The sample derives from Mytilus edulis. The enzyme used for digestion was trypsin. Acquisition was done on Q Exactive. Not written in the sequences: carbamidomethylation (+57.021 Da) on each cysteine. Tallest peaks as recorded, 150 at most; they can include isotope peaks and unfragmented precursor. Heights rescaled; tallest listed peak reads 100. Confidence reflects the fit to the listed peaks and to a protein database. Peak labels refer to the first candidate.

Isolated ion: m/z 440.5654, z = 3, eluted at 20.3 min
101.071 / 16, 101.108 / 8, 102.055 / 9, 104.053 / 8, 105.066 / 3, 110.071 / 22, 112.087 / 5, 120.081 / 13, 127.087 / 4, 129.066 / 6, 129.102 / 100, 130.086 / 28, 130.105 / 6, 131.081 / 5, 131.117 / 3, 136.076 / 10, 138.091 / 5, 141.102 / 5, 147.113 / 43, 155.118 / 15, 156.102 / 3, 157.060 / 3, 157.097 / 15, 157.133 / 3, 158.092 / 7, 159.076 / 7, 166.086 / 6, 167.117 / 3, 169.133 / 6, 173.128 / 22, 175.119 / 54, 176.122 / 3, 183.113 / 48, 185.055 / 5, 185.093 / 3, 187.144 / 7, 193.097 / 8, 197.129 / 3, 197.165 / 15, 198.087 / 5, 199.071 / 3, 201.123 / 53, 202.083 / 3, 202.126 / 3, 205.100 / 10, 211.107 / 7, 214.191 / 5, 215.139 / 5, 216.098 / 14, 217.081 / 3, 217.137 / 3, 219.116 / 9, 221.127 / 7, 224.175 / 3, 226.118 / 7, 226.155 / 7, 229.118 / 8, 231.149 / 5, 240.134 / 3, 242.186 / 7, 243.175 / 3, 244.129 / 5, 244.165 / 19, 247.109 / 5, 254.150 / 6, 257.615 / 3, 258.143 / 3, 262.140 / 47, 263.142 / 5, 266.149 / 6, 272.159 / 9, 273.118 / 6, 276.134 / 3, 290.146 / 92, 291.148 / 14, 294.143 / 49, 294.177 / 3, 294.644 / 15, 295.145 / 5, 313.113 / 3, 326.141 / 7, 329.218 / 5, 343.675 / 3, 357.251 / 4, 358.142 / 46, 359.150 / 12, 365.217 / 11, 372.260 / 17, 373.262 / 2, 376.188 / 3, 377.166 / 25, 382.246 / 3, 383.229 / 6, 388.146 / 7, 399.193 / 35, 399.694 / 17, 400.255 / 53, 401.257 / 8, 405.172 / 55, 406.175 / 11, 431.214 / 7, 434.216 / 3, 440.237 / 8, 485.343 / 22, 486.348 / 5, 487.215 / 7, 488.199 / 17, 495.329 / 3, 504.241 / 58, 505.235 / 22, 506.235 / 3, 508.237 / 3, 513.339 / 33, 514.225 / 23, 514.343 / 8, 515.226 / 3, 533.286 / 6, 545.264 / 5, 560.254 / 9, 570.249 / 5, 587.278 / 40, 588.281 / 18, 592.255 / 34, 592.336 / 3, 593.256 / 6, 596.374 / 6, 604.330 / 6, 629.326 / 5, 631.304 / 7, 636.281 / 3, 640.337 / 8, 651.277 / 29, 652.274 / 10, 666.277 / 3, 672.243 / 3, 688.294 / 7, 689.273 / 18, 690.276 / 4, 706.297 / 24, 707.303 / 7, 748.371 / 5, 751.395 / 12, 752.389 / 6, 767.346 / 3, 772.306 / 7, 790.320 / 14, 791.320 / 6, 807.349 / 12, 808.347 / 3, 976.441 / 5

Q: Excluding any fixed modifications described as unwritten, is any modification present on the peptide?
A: No, none.

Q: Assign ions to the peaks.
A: y1 147.113; y2 262.140; y3 377.166; y5 592.255; y6 706.297; y7 807.349; b2 242.186; b3 329.218; b4 400.255; b5 513.339; y1-H2O 129.102; y1-NH3 130.086; y2-H2O 244.129; y4-H2O 487.215; y4-NH3 488.199; y6-H2O 688.294; y6-NH3 689.273; y7-NH3 790.320; b2-H2O 224.175; b4-H2O 382.246; b4-NH3 383.229; b5-H2O 495.329; b6-H2O 596.374; a1 101.108; a2 214.191; a4 372.260; a5 485.343; int LSA-H2O 254.150; int LSA 272.159; imm. Q 101.071; y1-H2O 13C 130.105; y2 13C 263.142; a4 13C 373.262; b4 13C 401.257; a5 13C 486.348; b5 13C 514.343; y5 13C 593.256; y6-NH3 13C 690.276; y6 13C 707.303; y7-NH3 13C 791.320; y7 13C 808.347

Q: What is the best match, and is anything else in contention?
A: KLSAITNSQDDK
P(correct): 99%
Close rivals: nothing close

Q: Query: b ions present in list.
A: b2, b3, b4 and b5.

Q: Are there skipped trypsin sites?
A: 1 skipped, after K1.

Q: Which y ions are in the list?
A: y1, y2, y3, y5, y6 and y7.

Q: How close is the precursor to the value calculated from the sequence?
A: The m/z should be 440.5649 in theory, so the error is +1.1 ppm.